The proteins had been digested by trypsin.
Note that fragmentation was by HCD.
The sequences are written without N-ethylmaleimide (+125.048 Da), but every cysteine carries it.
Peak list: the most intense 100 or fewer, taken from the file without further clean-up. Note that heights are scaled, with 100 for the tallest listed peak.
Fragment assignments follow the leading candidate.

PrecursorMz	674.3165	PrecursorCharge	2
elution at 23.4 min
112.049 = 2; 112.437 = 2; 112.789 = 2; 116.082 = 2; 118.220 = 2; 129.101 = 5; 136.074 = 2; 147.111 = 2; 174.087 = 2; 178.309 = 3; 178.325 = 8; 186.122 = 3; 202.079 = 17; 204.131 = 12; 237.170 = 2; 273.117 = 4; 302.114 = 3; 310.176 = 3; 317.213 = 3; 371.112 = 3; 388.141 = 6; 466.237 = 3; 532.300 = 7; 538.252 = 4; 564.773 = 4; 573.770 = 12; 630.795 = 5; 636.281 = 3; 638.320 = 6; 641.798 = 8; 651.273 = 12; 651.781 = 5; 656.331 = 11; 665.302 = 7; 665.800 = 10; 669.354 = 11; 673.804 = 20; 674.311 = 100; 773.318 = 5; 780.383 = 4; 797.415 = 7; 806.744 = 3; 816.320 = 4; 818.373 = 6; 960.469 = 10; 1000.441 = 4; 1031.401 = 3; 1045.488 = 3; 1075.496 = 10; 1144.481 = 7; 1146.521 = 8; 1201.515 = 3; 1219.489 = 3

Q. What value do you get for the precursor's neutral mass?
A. Result 1346.618 Da; calc: (m/z − 1.00728) × 2.

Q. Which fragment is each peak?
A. y1 +K (147.111), y2 +G (204.131), y3 +L (317.213), y5 +TN (532.300), y6 +H (669.354), y7 +Q (797.415), y8 +Y (960.469), y9 +D (1075.496), y9++ (538.252), y10 +A (1146.521), y10++ (573.770), y11++ +N (630.795), b2 +SN (202.079), b3 +A (273.117), b4 +D (388.141), b7 +YQH (816.320), b9 +TN (1031.401), b10 +L (1144.481), b11 +G (1201.515), y1-H2O (129.101), y2-H2O (186.122), y7-NH3 (780.383), y10-H2O++ (564.773), b4-NH3 (371.112), a2 (174.087), parent-H2O++ (665.302), parent-NH3++ (665.800), parent++ (674.311), internal HTNL (466.237), imm Y (136.074)

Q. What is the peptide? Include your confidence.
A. SNADYQHTNLGK (99%)

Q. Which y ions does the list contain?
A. y1, y2, y3, y5, y6, y7, y8, y9, y10 and y11.

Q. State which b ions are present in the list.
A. b2, b3, b4, b7, b9, b10 and b11.

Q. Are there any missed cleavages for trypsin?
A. Count: 0.